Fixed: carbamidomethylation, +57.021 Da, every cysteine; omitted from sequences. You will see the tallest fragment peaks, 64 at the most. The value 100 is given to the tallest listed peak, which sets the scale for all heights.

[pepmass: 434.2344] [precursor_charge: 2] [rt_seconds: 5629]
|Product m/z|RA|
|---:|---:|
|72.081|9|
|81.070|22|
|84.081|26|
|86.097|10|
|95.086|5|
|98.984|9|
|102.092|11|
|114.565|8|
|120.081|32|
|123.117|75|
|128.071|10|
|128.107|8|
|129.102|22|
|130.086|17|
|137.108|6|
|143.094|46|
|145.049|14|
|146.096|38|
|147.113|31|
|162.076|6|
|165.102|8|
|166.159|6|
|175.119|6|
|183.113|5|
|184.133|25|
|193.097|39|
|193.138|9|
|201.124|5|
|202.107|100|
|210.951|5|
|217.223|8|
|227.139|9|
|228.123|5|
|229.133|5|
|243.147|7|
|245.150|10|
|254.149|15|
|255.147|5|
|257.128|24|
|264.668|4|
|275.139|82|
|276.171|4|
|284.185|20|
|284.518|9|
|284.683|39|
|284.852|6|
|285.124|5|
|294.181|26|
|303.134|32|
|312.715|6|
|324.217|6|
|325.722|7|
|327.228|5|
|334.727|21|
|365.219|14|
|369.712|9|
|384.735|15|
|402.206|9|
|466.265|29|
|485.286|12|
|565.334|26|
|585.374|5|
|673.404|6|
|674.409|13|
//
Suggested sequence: [Delta:H(2)C(2)]-EFVTAFK (medium, 75%) / another sequence or form (very low, 25%)
Annotation: 147.11 [y1+], 294.18 [y2+], 365.22 [y3+], 466.27 [y4+], 565.33 [y5+], 303.13 [b2+], 402.21 [b3+], 129.10 [y1-H2O+], 130.09 [y1-NH3+], 276.17 [y2-H2O+], 285.12 [b2-H2O+], 128.07 [a1+], 275.14 [a2+], 72.08 [imm. V], 84.08 [imm. K-NH3], 120.08 [imm. F]

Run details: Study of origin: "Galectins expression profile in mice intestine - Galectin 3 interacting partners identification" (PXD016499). The specimen is from Mus musculus. The sample: strain: C57BL/6; material: jejunum enterocytes. The digestion used trypsin. The method of fragmentation was HCD.